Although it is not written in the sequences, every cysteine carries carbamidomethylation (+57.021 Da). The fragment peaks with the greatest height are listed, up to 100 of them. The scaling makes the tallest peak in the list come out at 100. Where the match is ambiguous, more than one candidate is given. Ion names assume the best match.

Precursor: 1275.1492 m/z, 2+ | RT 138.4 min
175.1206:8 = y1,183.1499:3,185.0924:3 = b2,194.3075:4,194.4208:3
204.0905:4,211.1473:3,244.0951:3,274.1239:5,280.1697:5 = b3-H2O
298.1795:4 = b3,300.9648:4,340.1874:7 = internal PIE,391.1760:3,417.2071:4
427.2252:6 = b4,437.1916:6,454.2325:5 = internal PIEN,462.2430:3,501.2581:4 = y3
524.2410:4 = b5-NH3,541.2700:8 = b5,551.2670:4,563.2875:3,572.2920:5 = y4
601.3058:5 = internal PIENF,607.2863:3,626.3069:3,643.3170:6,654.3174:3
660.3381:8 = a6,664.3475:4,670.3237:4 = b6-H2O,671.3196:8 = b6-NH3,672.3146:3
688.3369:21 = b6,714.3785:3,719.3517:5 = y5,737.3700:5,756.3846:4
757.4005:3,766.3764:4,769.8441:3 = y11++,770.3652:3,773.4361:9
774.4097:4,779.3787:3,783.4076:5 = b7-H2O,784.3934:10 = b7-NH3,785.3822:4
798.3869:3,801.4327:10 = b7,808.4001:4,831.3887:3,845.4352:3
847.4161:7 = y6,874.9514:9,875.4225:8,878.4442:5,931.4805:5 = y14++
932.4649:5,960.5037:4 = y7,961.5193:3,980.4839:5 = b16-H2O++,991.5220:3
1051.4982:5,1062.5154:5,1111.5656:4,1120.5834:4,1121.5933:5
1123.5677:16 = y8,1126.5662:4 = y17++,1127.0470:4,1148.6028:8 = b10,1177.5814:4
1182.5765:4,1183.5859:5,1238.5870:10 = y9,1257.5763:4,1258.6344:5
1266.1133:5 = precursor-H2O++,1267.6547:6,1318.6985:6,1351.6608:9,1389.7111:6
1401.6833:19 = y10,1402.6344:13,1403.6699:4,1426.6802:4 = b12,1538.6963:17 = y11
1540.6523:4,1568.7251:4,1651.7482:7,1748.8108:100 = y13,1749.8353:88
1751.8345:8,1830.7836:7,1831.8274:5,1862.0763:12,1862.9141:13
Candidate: SPIENFLPLHYDYLQFAYYR (confidence 99%)
Modifications: none
Elemental formula: C124H169N27O32
Error: +16.1 ppm
Intensity explained: 46%
Backbone bonds with an ion: 16 of 19
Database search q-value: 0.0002
Protein match: Prolyl 3-hydroxylase 2 (P3H2, Q8IVL5)
Organism: Homo sapiens
Measured neutral mass: 2548.284 Da

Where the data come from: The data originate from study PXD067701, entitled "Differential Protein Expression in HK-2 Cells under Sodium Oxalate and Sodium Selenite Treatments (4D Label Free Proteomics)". In terms of species, the sample is from Homo sapiens. Sample details: strain: HK-2; material: cells; treatment: sodium oxalate. Proteolytic enzyme: trypsin. Spectra from Q Exactive, fragmentation method HCD.